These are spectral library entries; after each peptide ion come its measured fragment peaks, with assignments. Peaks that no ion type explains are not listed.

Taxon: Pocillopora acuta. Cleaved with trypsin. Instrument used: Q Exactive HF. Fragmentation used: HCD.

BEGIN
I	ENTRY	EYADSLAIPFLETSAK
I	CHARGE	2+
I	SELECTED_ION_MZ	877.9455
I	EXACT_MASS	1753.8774
Product m/z           relative abundance    label
129.102               8                     y1-H2O
136.076               12                    imm Y
147.113               3                     y1
187.072               4                     int(AD)
201.123               4                     y2-NH3
203.066               3                     int(DS)
217.134               2                     int(PF-CO)
243.134               3                     int(LE)
245.128               4                     int(PF)
254.150               2                     int(SLA-H2O)
256.093               5                     int(ADS-H2O)
265.118               24                    a2
272.161               4                     int(SLA)
274.102               5                     int(ADS)
275.102               8                     b2-H2O
293.112               10                    b2
298.139               3                     int(DSL-H2O)
305.182               4                     y3
316.152               2                     int(DSL)
346.139               9                     b3-H2O
350.134               6                     int(YAD)
358.212               5                     int(IPF)
364.152               4                     b3
387.189               5                     int(ADSL)
406.231               12                    y4
461.166               6                     b4-H2O
479.177               4                     b4
487.256               9                     int(PFLE)
535.272               8                     y5
548.196               10                    b5-H2O
566.211               3                     b5
588.306               5                     int(PFLET)
648.359               8                     y6
651.297               2                     a6
661.275               4                     b6-H2O
675.336               2                     int(PFLETS)
679.293               4                     b6
732.321               6                     b7-H2O
750.327               7                     b7
795.421               3                     y7
874.471               5                     y8-H2O
892.477               100                   y8
987.546               2                     y9-H2O
1005.561              24                    y9
1076.600              32                    y10
1189.683              8                     y11
1276.719              7                     y12
1391.738              5                     y13
1392.737              5                     y13 13C
1462.782              5                     y14
END
Posterior probability: 0.99